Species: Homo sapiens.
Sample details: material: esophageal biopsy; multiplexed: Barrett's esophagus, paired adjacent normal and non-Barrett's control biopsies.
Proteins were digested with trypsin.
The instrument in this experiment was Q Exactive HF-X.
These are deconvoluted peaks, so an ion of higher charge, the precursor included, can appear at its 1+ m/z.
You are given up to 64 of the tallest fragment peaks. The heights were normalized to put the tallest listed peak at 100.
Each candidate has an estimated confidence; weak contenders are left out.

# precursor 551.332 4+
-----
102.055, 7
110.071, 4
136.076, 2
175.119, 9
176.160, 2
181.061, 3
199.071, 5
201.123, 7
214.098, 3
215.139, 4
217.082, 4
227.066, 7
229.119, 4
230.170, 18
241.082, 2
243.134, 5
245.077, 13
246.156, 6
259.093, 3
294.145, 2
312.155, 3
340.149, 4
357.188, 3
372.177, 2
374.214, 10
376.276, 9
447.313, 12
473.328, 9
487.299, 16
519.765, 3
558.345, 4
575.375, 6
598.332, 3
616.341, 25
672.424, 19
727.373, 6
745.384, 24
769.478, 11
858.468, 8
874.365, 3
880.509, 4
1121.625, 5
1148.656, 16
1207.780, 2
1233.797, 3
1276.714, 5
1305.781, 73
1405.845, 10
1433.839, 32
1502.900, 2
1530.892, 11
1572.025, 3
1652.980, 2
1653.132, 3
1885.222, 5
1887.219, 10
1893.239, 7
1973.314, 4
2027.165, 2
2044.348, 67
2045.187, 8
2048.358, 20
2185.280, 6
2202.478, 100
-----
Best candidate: (tmt)-DK(tmt)K(tmt)MDQPPQAK(tmt) (99%)
Modified residues: a TMT 6/10/11-plex tag on the N-terminus, a TMT 6/10/11-plex tag on K2, a TMT 6/10/11-plex tag on K3 and a TMT 6/10/11-plex tag on K11; Formula: C86[13C]16H172N20[15N]4O26S; Share of listed intensity explained: 31%; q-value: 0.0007; Taxon: Homo sapiens; Order not fixed by the main ion series: D1-D5
Fragment ions:
intact tag	230.17
y(1)	376.28
y(2)	447.31
y(3)-NH3	558.35
y(3)	575.38
y(4)	672.42
y(5)	769.48
y(6)-NH3	880.51
b(5)	1305.78
a(6)	1405.85
b(6)	1433.84
a(7)	1502.90
b(7)	1530.89